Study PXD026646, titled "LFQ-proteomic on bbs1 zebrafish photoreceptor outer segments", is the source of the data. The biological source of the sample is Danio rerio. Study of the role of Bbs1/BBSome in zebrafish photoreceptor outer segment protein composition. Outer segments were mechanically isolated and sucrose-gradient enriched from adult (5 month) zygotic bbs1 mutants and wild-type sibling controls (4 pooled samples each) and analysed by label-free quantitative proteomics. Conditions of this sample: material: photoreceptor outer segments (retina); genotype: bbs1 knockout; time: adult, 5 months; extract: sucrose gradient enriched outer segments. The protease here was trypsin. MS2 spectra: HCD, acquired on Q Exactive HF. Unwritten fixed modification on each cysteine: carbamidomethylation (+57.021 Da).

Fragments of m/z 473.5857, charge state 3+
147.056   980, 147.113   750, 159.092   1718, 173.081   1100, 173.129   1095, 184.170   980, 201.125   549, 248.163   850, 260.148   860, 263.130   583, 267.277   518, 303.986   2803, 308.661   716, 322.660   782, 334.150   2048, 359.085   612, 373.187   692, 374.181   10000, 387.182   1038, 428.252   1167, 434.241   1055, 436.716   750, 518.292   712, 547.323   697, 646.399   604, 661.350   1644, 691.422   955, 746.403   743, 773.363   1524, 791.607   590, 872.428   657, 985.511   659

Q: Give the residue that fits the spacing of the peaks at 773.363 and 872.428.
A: The spacing of 99.065 matches valine (V), whose residue mass is 99.068.

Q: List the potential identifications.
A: PNRFEEVIWTK
Match confidence: 0.99

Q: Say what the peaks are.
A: 147.113 = y1+; 248.163 = y2+; 434.241 = y3+; 547.323 = y4+; 646.399 = y5+; 661.350 = y10++; 322.660 = b5++; 773.363 = b6+; 387.182 = b6++; 872.428 = b7+; 436.716 = b7++; 985.511 = b8+; 159.092 = imm. W

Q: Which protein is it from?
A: Neuroligin-2b isoform X1 (nlgn2b, A0AC58GIJ8), residues 572 to 582 (other genes whose proteins hold it: 1).

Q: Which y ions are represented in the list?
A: y1, y2, y3, y4, y5 and y10.

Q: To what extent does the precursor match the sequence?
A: With a calculated m/z of 473.5857, the error comes to -0.1 ppm.

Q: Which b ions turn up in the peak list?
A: b5, b6, b7 and b8.